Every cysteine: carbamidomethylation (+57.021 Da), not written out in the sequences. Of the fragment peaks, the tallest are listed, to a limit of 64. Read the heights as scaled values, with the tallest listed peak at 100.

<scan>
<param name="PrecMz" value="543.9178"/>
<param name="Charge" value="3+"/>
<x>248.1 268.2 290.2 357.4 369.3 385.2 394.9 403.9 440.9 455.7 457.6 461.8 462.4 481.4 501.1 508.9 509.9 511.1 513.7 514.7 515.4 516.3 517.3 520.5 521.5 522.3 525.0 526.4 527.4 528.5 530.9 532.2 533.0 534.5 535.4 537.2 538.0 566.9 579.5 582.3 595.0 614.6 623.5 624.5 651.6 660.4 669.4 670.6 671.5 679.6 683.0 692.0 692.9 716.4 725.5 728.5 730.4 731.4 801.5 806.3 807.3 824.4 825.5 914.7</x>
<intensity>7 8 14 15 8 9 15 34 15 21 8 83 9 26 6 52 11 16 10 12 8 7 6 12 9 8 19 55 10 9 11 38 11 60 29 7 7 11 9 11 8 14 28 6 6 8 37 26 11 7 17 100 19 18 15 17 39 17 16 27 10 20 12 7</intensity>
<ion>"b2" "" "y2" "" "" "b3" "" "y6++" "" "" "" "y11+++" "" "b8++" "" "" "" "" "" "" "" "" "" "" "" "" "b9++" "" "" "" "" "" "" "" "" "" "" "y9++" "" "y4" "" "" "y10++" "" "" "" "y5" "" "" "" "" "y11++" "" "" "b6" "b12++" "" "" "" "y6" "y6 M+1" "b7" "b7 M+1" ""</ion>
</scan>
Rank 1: SCHLNLVHSYEDR - 99%
Chemical formula: C68H104N22O23S; Monoisotopic mass: 1628.7365 Da; Intensity explained: 40%; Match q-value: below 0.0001

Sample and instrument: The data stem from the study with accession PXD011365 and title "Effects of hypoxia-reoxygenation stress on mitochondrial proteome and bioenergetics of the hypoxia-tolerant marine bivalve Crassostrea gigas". The sample was taken from Magallana gigas. Conditions of this sample: material: gill mitochondria; extract: phosphoprotein-enriched mitochondrial proteins. The peptides result from digestion with trypsin. Expect fragment mass errors of up to 0.5 m/z.